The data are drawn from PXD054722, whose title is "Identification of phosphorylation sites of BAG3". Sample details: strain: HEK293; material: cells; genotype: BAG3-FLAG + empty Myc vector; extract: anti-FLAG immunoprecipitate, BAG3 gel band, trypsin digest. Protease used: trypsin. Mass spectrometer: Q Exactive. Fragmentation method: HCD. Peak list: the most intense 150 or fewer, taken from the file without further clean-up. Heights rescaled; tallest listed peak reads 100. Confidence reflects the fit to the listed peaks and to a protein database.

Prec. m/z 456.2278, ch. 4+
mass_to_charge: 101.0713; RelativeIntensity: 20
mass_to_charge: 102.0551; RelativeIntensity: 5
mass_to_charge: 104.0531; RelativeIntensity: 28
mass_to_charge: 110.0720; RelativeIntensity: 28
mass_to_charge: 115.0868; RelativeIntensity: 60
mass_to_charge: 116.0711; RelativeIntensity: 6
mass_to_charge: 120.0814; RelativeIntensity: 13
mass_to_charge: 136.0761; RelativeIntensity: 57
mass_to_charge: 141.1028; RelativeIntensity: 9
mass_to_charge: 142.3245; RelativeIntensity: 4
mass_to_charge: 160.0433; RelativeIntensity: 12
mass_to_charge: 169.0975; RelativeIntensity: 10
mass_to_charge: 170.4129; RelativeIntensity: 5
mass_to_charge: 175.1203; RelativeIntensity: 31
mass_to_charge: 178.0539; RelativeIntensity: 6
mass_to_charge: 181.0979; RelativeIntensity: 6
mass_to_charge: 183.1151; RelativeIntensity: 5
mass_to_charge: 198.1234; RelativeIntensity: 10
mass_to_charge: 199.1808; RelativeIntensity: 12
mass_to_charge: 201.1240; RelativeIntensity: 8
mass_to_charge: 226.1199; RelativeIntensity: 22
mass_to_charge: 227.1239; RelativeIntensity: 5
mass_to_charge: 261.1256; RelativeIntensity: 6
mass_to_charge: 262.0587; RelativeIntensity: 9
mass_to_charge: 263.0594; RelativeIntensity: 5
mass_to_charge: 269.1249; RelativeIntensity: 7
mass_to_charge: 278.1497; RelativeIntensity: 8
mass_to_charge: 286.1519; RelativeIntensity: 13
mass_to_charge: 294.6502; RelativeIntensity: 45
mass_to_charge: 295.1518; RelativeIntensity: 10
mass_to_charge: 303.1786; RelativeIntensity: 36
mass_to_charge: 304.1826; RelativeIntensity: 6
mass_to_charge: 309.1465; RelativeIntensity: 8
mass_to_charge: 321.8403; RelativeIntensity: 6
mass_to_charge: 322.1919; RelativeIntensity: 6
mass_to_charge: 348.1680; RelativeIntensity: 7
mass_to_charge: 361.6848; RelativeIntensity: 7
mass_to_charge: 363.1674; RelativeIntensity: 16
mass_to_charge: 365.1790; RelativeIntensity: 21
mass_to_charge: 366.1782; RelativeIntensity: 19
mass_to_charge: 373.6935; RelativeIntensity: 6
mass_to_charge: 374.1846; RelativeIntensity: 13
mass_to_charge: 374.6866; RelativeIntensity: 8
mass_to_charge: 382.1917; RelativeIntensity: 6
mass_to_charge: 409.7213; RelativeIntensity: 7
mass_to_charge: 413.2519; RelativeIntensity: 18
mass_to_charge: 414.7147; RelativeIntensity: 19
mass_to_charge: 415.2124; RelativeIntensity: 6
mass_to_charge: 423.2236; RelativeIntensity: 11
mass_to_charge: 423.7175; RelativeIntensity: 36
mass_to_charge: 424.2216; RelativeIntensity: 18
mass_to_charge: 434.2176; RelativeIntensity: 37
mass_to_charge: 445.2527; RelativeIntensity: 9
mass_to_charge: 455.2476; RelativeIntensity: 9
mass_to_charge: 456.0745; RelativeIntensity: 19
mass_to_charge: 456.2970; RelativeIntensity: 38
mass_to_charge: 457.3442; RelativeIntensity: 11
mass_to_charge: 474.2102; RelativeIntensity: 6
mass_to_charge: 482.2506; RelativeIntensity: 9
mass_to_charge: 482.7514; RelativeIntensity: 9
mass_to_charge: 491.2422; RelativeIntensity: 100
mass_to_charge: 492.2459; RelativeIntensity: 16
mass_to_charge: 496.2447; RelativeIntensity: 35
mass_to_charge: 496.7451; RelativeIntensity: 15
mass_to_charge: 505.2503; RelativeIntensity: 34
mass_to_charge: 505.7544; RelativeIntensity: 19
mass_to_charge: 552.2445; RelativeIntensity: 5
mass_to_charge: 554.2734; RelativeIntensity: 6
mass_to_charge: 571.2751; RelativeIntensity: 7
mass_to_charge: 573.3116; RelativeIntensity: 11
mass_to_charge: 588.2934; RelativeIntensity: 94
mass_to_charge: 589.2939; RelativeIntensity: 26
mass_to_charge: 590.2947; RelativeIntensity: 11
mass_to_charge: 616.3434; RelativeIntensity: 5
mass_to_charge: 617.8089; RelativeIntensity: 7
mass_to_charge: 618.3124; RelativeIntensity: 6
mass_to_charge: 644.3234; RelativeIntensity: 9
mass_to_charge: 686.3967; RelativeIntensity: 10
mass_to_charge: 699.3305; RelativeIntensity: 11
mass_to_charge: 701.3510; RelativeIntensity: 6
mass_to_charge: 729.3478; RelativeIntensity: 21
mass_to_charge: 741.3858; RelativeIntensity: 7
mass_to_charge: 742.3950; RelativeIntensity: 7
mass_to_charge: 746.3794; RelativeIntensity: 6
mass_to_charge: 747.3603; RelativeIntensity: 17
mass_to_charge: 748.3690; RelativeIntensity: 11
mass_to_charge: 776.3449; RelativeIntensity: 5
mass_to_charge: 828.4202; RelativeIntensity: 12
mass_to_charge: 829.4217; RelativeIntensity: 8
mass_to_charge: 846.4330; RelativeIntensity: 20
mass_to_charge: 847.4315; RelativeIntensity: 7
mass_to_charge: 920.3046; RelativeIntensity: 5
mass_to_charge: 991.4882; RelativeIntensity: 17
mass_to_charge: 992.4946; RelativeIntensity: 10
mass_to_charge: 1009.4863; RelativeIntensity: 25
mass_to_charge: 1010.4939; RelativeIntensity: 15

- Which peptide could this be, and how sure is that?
  - Q[Deamidated]VHPFHVYPQPGMQR (0.98)

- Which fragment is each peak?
  101.07,imm. Q
102.06,a1
104.05,imm. M
110.07,imm. H
120.08,imm. F
136.08,imm. Y
175.12,y1
198.12,int PQ-CO
201.12,a2
226.12,int PQ
227.12,int PQ isotope
261.13,int YP
286.15,y2-NH3
294.65,y5++
295.15,y5++ isotope
303.18,y2
304.18,y2 isotope
348.17,b3-H2O
365.18,b6-H2O++
374.18,b6++
374.69,b6++ isotope
382.19,int HPF
414.71,b7-H2O++
415.21,b7-H2O++ isotope
423.72,b7++
424.22,b7++ isotope
434.22,y3
474.21,y4-NH3
491.24,y4
492.25,y4 isotope
496.24,b8-H2O++
496.75,b8-H2O++ isotope
505.25,b8++
505.75,b8++ isotope
571.28,y5-NH3
588.29,y5
589.29,y5 isotope
590.29,y5 2nd isotope
617.81,b10++
618.31,b10++ isotope
644.32,int PFHVY
699.33,y6-NH3
729.35,b6-H2O
747.36,b6
748.37,b6 isotope
828.42,b7-H2O
829.42,b7-H2O isotope
846.43,b7
847.43,b7 isotope
991.49,b8-H2O
992.49,b8-H2O isotope
1009.49,b8
1010.49,b8 isotope

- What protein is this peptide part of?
  BAG family molecular chaperone regulator 3 (BAG3, O95817), residues 107 to 121.

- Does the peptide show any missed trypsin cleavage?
  Missed cleavages: none.